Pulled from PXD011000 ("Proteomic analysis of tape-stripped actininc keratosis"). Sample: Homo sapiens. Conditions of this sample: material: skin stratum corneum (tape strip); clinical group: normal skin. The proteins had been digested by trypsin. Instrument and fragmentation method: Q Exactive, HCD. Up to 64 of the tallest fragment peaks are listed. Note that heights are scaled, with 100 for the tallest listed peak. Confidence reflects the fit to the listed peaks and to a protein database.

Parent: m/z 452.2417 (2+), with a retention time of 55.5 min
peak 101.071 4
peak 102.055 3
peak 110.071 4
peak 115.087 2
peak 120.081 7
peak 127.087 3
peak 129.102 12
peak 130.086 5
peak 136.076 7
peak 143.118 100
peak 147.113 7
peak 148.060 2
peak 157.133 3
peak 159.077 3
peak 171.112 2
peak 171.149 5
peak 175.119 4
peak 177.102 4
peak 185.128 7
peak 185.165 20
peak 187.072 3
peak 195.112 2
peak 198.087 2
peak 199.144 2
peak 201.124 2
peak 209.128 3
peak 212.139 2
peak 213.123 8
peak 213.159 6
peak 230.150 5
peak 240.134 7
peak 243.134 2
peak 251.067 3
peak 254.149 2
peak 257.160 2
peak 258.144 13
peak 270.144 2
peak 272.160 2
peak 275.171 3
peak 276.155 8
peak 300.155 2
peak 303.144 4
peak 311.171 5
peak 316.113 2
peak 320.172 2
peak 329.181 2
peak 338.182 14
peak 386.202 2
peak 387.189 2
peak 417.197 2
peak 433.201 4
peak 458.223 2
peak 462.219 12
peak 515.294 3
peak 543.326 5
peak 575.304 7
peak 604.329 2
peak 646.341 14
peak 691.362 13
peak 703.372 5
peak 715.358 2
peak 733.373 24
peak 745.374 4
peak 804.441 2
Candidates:
- (cam)-ISALGEEK | 0.85
Calculated monoisotopic mass: 902.4709 Da
Explained intensity: 61%
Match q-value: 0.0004
Source protein: Protein-glutamine gamma-glutamyltransferase 5 (TGM5, O43548)
Taxon: Homo sapiens
Precursor neutral mass: 902.469 Da
Residues the ladder does not order: G5-E6
What each peak is: 147.113 y1 | 276.155 y2 | 462.219 y4 | 575.304 y5 | 646.341 y6 | 733.373 y7 | 171.112 b1 | 258.144 b2 | 329.181 b3 | 129.102 y1-H2O | 130.086 y1-NH3 | 387.189 y3-H2O | 715.358 y7-H2O | 240.134 b2-H2O | 311.171 b3-H2O | 143.118 a1 | 230.150 a2 | 157.133 int. AL-CO | 159.077 int. SA | 185.128 int. AL | 187.072 int. GE | 254.149 int. SAL-H2O | 272.160 int. SAL | 300.155 int. LGE | 316.113 int. GEE | 102.055 immonium E